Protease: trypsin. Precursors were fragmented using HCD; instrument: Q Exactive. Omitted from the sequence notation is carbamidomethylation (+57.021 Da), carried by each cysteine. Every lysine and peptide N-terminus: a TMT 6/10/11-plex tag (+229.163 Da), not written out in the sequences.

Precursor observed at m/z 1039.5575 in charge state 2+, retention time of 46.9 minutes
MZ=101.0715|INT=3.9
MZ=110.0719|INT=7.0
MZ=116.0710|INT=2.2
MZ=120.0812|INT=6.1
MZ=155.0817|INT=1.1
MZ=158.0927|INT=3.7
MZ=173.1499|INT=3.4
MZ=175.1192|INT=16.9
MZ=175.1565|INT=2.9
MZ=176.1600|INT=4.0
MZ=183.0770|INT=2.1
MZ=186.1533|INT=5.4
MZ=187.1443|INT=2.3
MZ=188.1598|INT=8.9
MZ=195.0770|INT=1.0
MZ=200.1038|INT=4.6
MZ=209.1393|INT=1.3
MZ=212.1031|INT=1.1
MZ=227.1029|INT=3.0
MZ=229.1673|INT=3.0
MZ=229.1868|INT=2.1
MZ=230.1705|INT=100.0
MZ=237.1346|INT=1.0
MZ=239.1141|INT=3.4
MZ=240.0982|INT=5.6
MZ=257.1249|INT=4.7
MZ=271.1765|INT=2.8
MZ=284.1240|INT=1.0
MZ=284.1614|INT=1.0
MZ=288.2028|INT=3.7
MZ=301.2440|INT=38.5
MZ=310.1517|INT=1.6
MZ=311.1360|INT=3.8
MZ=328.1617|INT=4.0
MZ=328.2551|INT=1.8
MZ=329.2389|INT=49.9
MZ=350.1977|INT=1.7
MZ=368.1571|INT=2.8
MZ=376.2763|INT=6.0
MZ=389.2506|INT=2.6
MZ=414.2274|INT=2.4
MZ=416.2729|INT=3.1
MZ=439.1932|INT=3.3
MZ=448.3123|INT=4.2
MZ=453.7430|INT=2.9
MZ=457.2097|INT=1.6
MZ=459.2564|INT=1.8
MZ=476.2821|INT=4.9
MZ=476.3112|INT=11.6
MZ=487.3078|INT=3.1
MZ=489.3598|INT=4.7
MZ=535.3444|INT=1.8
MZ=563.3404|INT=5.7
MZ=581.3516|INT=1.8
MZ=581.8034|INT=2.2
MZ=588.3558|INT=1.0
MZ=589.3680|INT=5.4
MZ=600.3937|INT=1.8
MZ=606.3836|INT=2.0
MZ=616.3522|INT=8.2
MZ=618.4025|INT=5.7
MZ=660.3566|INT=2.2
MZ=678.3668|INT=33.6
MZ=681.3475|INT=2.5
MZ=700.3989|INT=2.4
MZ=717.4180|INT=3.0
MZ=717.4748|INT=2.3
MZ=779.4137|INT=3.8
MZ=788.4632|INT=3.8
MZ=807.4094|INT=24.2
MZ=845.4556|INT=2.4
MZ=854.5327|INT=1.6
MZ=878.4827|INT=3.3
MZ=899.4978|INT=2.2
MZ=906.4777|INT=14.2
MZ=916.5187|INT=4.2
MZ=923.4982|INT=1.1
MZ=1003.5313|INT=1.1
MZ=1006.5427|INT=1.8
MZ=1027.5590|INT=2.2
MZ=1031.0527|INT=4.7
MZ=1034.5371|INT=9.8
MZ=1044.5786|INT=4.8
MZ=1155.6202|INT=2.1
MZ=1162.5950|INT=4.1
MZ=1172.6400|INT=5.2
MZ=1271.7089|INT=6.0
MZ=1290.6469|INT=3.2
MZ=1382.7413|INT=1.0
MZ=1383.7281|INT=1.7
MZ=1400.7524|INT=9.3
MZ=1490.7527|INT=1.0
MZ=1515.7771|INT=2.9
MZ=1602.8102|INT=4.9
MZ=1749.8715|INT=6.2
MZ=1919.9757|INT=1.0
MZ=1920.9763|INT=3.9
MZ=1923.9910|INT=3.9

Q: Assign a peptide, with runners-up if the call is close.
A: {"VFSDEVQQQAQLSTIR": "99%"}

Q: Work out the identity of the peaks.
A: imm. Q at 101.0715 | imm. F at 120.0812 | y(1)-NH3+ at 158.0927 | y(1)+ at 175.1192 | internal QA at 200.1038 | intact tag at 230.1705 | internal QQ at 257.1249 | y(2)-NH3+ at 271.1765 | y(2)+ at 288.2028 | a(1)+ at 301.2440 | internal QQA at 328.1617 | b(1)+ at 329.2389 | y(3)+ at 389.2506 | a(2)+ at 448.3123 | y(4)-NH3+ at 459.2564 | y(4)+ at 476.2821 | b(2)+ at 476.3112 | a(3)+ at 535.3444 | b(3)+ at 563.3404 | y(5)+ at 589.3680 | b(4)-H2O+ at 660.3566 | b(4)+ at 678.3668 | y(6)-NH3+ at 700.3989 | a(5)+ at 779.4137 | y(7)+ at 788.4632 | b(5)+ at 807.4094 | a(6)+ at 878.4827 | y(8)-NH3+ at 899.4978 | b(6)+ at 906.4777 | y(8)+ at 916.5187 | a(7)+ at 1006.5427 | y(9)-NH3+ at 1027.5590 | p-NH3++ at 1031.0527 | b(7)+ at 1034.5371 | y(9)+ at 1044.5786 | y(10)-NH3+ at 1155.6202 | b(8)+ at 1162.5950 | y(10)+ at 1172.6400 | y(11)+ at 1271.7089 | b(9)+ at 1290.6469 | y(12)-H2O+ at 1382.7413 | y(12)-NH3+ at 1383.7281 | y(12)+ at 1400.7524 | y(13)+ at 1515.7771 | y(15)+ at 1749.8715

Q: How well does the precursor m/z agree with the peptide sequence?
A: m/z calculated: 1039.5576. Resulting error: -0.1 ppm.

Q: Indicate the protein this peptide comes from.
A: Eukaryotic translation initiation factor 3 subunit L (Eif3l, Q8QZY1), residues 446 to 461.

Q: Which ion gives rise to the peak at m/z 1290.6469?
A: The ion at m/z 1290.6469 is b(9)+, corresponding to the first 9 residues (VFSDEVQQQ), charge 1+.